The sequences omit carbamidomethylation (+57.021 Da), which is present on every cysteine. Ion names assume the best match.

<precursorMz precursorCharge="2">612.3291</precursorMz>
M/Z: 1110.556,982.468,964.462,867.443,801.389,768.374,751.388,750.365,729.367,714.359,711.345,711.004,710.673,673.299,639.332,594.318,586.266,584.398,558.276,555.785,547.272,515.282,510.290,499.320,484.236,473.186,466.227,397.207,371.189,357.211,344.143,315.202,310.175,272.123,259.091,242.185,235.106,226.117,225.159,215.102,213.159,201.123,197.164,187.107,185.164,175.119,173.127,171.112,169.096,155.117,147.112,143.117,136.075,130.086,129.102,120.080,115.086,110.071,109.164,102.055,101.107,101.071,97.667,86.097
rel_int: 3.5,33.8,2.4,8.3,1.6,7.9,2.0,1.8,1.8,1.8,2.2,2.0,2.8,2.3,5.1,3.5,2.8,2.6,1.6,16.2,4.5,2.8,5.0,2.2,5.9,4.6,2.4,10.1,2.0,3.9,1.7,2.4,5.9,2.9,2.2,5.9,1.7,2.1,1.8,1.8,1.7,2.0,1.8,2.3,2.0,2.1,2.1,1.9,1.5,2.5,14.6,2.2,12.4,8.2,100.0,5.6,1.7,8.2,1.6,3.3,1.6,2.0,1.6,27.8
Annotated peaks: immonium L/I (86.097), immonium K (101.107), immonium E (102.055), y1-H2O+ (129.102), y1-NH3+ (130.086), immonium Y (136.075), y1+ (147.112), int(LS-CO) (173.127), int(DV-CO) (187.107), int(LS) (201.123), int(DV) (215.102), b2-NH3+ (225.159), b2+ (242.185), int(EE) (259.091), y2+ (310.175), int(DVE) (344.143), b3+ (357.211), y3+ (397.207), int(DVEE) (473.186), y4+ (510.290), y9-NH3++ (547.272), y9++ (555.785), y5+ (639.332), b6+ (714.359), y6-H2O+ (750.365), y6+ (768.374), y7+ (867.443), y8-H2O+ (964.462), y8+ (982.468), y9+ (1110.556)
First choice: IKDVEELSYK (confidence 99%)
Modifications: none
Formula: C55H90N12O19
Explained intensity: 78%
Observed mass: 1222.644 Da

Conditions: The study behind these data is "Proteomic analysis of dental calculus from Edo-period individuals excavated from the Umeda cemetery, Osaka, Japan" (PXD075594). Sample details: organism: Homo sapiens; material: dental calculus (archaeological). The protein sample was treated with trypsin for digestion. The measurements used Q Exactive Plus as the mass spectrometer and HCD for fragmentation.